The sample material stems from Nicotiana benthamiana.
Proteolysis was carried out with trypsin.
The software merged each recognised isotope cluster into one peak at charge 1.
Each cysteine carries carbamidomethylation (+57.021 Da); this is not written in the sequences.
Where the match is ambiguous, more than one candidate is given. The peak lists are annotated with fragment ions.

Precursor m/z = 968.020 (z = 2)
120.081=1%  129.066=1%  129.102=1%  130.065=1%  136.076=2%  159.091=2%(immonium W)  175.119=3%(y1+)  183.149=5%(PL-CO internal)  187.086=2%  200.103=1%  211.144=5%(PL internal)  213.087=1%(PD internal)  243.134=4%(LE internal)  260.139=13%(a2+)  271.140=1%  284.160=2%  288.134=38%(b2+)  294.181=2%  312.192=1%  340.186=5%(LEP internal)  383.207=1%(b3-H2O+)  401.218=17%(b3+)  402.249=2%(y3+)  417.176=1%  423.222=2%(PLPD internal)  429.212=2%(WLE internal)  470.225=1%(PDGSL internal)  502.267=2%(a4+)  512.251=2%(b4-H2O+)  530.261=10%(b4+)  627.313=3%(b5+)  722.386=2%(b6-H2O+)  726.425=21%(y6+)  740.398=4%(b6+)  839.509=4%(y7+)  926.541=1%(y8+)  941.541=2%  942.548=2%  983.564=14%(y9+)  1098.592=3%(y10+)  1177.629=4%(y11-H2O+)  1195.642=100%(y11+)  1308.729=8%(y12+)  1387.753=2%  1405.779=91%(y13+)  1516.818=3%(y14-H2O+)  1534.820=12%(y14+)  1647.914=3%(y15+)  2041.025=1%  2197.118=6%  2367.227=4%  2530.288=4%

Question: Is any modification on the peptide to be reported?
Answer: No modifications to list.

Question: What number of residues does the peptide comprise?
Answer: 17 residues long.

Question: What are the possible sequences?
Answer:
1. TWLEPLPDGSLPNINIR [99%]

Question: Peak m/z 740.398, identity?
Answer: The peak at m/z 740.398 is assigned to b6+, which represents the first 6 residues (TWLEPL), charge 1+.

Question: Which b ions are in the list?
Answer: b2, b3, b4, b5 and b6.

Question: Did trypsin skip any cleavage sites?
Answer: Missed sites: 0.

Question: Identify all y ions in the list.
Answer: y1, y3, y6, y7, y8, y9, y10, y11, y12, y13, y14 and y15.